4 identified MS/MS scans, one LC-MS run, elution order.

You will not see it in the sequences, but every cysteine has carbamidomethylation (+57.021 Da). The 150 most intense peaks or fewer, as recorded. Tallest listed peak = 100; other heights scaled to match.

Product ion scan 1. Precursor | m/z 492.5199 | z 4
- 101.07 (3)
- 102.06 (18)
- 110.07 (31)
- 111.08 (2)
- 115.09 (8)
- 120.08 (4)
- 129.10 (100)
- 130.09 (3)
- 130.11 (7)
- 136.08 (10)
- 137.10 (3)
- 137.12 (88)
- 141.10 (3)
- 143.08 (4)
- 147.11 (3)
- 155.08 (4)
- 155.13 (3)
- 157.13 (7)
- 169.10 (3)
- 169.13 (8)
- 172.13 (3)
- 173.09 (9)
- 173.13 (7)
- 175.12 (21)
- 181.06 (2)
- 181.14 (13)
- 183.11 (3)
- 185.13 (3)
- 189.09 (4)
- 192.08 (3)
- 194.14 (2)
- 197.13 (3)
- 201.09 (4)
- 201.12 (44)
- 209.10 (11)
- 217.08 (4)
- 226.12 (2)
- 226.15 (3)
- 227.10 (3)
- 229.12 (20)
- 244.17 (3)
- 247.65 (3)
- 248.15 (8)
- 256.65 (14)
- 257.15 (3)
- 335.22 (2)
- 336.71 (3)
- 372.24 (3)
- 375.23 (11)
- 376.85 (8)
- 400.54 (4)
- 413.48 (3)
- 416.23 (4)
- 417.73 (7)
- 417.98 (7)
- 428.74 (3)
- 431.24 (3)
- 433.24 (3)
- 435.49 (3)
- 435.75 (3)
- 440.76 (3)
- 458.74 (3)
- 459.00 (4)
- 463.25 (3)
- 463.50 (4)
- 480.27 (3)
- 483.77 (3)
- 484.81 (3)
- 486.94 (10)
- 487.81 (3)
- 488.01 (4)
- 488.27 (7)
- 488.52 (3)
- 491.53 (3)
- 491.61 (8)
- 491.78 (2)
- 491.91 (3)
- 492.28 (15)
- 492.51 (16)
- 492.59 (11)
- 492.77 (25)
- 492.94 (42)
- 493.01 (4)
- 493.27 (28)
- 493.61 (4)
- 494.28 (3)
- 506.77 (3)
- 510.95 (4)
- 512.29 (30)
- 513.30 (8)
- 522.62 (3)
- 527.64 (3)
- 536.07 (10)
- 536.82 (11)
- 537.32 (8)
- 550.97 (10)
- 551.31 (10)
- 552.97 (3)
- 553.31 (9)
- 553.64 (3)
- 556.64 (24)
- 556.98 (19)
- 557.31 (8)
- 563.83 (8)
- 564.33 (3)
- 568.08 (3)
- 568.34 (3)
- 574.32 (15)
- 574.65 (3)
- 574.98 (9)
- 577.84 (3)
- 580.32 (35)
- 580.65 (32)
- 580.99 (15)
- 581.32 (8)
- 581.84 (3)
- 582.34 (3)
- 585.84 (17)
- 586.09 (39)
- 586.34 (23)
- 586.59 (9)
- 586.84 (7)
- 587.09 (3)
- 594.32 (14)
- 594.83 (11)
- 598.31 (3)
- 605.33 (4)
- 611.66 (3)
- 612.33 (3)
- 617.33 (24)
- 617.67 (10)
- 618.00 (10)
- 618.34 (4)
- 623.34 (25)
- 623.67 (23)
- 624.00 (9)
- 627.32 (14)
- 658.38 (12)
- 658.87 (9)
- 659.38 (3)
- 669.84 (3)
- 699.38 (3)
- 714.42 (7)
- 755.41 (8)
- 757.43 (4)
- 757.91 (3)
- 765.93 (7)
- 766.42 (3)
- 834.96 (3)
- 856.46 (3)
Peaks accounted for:
y_1 +R	175.12
y_3 +TV	375.23
y_4 +H	512.29
y_4^2	256.65
y_5 +D	627.32
y_6 +K	755.41
y_7 +T	856.46
y_7^2	428.74
y_9^2 +KY	574.32
y_10^3 +V	416.23
y_12^2 +QR	765.93
y_12^3	510.95
y_13^3 +H	556.64
y_13^4	417.73
y_14^3 +A	580.32
y_14^4	435.49
y_15^3 +E	623.34
b_2 +VE	229.12
b_15^3	598.31
y_4-H2O	494.28
y_4-H2O^2	247.65
a_2	201.12
p-H2O^4	488.01
p-NH3^4	488.27
int. VKYT	492.28
imm(Q)	101.07
imm(E)	102.06
imm(H)	110.07
imm(Y)	136.08
imm(H) M+1	111.08
y_4^2 M+1	257.15
y_13^4 M+1	417.98
p-NH3^4 M+1	488.52
y_13^3 M+1	556.98
y_13^3 M+2	557.31
y_14^3 M+1	580.65
y_14^3 M+2	580.99
y_14^3 M+3	581.32
y_15^3 M+1	623.67
y_15^3 M+2	624.00
Call: VEAHQRVKYTKDHTVR (near certain)
Explained intensity: 37%; Order not shown by the fragments: Q5-R6, K8-Y9, T14-V15

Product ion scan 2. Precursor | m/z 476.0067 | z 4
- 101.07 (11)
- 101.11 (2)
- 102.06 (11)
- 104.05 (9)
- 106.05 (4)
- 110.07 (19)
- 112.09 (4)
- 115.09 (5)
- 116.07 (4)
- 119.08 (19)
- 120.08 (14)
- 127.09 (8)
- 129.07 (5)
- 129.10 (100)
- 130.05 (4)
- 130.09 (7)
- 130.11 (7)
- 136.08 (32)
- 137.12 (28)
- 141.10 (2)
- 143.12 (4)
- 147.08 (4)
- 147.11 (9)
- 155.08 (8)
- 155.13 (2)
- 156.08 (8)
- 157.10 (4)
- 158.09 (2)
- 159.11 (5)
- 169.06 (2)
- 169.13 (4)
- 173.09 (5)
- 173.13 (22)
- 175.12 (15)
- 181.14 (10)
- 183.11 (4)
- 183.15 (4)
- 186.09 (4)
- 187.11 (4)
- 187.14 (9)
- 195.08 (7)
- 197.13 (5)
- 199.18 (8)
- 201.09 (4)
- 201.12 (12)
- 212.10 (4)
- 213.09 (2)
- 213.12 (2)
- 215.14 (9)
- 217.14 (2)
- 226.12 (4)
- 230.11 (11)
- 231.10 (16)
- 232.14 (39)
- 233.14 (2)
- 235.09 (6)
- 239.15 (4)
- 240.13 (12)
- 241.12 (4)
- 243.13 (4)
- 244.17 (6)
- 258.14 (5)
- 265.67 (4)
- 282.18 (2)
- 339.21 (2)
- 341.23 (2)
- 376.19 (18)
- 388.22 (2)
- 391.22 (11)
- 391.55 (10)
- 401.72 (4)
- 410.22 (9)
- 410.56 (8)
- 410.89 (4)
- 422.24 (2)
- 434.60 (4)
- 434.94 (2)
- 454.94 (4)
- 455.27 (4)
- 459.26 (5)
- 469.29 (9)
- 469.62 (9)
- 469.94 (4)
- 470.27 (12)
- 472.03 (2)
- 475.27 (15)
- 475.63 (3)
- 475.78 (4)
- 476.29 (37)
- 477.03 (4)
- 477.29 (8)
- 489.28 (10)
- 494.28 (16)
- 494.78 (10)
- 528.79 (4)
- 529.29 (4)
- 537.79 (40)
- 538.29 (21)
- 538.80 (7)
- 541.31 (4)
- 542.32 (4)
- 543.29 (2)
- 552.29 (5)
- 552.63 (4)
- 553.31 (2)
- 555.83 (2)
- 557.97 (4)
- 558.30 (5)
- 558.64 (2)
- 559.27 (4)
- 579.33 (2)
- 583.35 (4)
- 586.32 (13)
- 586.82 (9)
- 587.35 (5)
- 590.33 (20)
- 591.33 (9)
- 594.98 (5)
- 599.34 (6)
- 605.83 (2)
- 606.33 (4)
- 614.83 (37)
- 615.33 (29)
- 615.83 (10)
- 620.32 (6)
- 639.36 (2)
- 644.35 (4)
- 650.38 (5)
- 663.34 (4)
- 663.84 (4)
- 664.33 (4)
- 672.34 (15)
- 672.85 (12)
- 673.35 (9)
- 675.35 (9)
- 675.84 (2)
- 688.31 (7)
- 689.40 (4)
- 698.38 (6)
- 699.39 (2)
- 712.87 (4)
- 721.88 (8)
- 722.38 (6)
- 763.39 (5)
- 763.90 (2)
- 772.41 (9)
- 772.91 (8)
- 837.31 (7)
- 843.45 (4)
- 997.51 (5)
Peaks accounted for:
y_1 +R	175.12
y_2 +G	232.14
y_6^2	401.72
y_8^2 +GK	494.28
y_9^2 +S	537.79
y_10^2 +P	586.32
y_10^3	391.22
y_11^2 +G	614.83
y_11^3	410.22
y_12^2 +D	672.34
y_13^2 +V	721.88
y_14^2 +T	772.41
y_15^3 +K	557.97
b_2 +TQ	230.11
b_4 +KT	459.26
y_1-NH3	158.09
y_4-H2O^2	243.13
y_9-H2O^2	528.79
y_9-NH3^2	529.29
y_11-H2O^2	605.83
y_12-H2O^2	663.34
y_13-H2O^2	712.87
y_14-H2O^2	763.39
b_2-H2O	212.10
b_2-NH3	213.09
imm(Q)	101.07
imm(K)	101.11
imm(R-NH3)	112.09
y_2 M+1	233.14
y_10^3 M+1	391.55
y_11^3 M+1	410.56
y_11^3 M+2	410.89
y_8^2 M+1	494.78
y_9^2 M+1	538.29
y_9^2 M+2	538.80
y_15^3 M+1	558.30
y_15^3 M+2	558.64
y_10^2 M+1	586.82
y_11^2 M+1	615.33
y_11^2 M+2	615.83
y_12-H2O^2 M+1	663.84
y_12^2 M+1	672.85
y_12^2 M+2	673.35
y_13^2 M+1	722.38
y_14-H2O^2 M+1	763.90
y_14^2 M+1	772.91
Call: TQKTVDGPSGKLWRDGR (near certain)
Explained intensity: 36%; Order not shown by the fragments: T1-Q2, G10-K11, L12-D15

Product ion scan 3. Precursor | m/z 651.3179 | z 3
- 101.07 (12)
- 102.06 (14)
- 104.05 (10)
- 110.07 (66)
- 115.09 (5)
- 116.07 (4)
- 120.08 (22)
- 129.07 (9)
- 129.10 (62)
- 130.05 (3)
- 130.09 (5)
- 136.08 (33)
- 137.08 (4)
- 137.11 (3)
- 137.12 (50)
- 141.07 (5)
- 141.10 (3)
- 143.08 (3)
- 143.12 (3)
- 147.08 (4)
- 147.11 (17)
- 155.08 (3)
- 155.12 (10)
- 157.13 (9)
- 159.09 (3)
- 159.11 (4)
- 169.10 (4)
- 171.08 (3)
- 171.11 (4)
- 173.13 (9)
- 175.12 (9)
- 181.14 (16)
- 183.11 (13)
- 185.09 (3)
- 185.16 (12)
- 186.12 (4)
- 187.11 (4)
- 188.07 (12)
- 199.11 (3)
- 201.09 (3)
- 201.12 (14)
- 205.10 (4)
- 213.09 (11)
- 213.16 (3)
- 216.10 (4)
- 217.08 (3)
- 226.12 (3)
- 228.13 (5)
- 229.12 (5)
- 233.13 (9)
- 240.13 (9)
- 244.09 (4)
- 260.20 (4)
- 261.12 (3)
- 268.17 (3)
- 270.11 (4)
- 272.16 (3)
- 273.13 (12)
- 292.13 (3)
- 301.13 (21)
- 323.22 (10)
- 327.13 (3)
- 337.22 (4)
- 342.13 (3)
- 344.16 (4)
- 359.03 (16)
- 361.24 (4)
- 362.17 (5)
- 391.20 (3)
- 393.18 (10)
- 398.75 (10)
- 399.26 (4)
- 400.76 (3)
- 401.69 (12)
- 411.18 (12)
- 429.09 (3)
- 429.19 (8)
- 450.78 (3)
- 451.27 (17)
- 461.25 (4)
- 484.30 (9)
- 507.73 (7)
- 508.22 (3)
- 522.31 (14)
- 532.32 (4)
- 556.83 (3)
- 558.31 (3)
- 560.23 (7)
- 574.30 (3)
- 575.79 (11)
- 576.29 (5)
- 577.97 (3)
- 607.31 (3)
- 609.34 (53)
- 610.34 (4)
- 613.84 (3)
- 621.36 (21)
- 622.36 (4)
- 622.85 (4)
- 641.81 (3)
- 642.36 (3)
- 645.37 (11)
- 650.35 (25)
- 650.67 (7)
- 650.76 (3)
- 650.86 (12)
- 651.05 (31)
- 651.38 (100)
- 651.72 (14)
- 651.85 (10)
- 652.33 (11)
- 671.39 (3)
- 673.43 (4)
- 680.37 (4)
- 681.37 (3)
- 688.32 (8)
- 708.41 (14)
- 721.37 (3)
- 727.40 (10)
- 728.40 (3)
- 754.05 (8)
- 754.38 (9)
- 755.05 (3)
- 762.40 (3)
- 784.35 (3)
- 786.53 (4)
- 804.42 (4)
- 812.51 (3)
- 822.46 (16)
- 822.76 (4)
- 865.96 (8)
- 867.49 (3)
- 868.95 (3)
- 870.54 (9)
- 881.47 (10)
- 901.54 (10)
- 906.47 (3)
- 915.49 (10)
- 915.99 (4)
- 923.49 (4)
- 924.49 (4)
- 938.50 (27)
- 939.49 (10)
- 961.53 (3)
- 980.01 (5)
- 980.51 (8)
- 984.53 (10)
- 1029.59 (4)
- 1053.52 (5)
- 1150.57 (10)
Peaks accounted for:
y_1 +K	147.11
y_2 +L	260.20
y_3 +T	361.24
y_5 +PY	621.36
y_7 +PY	881.47
y_8 +G	938.50
y_9 +N[Deamidated]	1053.52
y_10 +P	1150.57
y_10^2	575.79
b_2 +HY	301.13
b_3 +Q	429.19
b_4 +M	560.23
b_5 +K	688.32
b_6^2 +N	401.69
b_8^2 +PN[Deamidated]	507.73
y_1-H2O	129.10
y_1-NH3	130.09
y_8-NH3^2	461.25
b_3-H2O	411.18
b_6-H2O	784.35
b_6-NH3^2	393.18
a_2	273.13
int. PN[Deamidated]G	270.11
int. NPN[Deamidated]	327.13
int. PYT-H2O	344.16
int. PYT	362.17
imm(Q)	101.07
imm(M)	104.05
imm(H)	110.07
imm(Y)	136.08
imm(Y) M+1	137.08
y_10^2 M+1	576.29
y_5 M+1	622.36
y_8 M+1	939.49
Call: HYQMKNPN[Deamidated]GPYPYTLK (near certain)
Explained intensity: 32%; Order not shown by the fragments: H1-Y2, P10-Y11, P12-Y13

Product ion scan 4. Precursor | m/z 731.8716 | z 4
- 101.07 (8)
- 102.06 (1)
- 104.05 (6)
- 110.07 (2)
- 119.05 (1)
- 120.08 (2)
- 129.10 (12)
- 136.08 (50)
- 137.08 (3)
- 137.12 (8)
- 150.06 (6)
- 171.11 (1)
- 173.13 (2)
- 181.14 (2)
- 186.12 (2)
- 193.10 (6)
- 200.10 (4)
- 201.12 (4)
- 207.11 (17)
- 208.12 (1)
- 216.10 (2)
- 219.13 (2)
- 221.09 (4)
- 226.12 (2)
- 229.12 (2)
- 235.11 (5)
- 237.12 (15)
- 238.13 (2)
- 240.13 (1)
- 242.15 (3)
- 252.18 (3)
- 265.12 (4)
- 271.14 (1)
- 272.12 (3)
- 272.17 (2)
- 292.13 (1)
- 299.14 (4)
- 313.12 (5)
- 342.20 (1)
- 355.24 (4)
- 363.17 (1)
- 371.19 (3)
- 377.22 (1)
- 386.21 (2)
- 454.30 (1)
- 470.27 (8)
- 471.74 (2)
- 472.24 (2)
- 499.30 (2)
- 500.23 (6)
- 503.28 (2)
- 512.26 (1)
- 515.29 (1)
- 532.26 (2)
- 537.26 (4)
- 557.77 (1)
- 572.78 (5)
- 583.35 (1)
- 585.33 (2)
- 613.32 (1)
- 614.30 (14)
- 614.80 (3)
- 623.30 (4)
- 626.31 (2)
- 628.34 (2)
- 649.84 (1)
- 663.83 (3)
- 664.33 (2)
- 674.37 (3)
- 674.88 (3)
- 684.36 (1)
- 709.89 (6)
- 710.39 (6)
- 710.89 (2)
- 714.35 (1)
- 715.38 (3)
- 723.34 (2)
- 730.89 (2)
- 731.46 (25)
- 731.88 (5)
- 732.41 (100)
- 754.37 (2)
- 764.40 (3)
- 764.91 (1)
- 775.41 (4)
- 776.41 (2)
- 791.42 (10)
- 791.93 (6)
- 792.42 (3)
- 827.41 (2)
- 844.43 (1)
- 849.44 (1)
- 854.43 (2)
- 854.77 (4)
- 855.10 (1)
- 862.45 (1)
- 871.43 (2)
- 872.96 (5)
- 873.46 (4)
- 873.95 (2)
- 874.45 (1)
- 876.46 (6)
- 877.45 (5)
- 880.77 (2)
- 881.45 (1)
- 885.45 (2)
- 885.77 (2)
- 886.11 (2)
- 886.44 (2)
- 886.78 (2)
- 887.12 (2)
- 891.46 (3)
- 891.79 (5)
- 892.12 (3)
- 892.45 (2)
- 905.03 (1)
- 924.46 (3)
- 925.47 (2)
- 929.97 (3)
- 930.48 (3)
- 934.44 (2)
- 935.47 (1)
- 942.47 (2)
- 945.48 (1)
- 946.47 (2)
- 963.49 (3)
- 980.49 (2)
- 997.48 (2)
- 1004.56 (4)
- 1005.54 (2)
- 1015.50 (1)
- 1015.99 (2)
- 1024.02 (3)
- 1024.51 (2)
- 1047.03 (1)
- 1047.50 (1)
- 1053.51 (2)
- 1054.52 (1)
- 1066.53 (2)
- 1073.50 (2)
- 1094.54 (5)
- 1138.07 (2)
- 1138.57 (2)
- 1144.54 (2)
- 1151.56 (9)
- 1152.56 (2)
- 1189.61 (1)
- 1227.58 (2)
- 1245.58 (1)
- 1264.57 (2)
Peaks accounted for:
y_2 +PR	272.17
y_3 +N	386.21
y_4 +I	499.30
y_5 +E	628.34
y_6 +F	775.41
y_7 +T	876.46
y_8 +K	1004.56
y_11^2 +SQK	674.37
y_12^2 +A	709.89
y_13^2 +Y	791.42
y_14^2 +Y	872.96
y_15^2 +N	929.97
y_16^2 +T	980.49
y_17^2 +S	1024.02
y_19^2 +DI	1138.07
y_22^3 +TGK	854.43
b_2 +AY	235.11
b_3 +Q	363.17
b_18^2	1024.51
b_9-H2O	946.47
b_10-H2O	1047.50
b_18-H2O^2	1015.50
b_19-NH3^2	1066.53
a_2	207.11
imm(Q)	101.07
imm(E)	102.06
imm(F)	120.08
imm(Y)	136.08
imm(Y) M+1	137.08
a_2 M+1	208.12
y_11^2 M+1	674.88
y_12^2 M+1	710.39
y_12^2 M+2	710.89
y_6 M+1	776.41
y_13^2 M+1	791.93
y_13^2 M+2	792.42
y_22^3 M+1	854.77
y_22^3 M+2	855.10
y_14^2 M+1	873.46
y_7 M+1	877.45
y_15^2 M+1	930.48
b_18-H2O^2 M+1	1015.99
y_19^2 M+1	1138.57
Call: AYQTGKDISTNYYASQKKTFEINPR via the M+1 peak (very likely)
Explained intensity: 32%; Order not shown by the fragments: A1-Y2, T4-K6, D7-I8, S15-K17, P24-R25

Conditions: This sample is of Homo sapiens origin. Sample conditions: strain: MCF-7; material: cell lysate; method: SILAC, Q Exactive; silac pair: MCF-7 vs MCF-7 control. Fragmentation: HCD.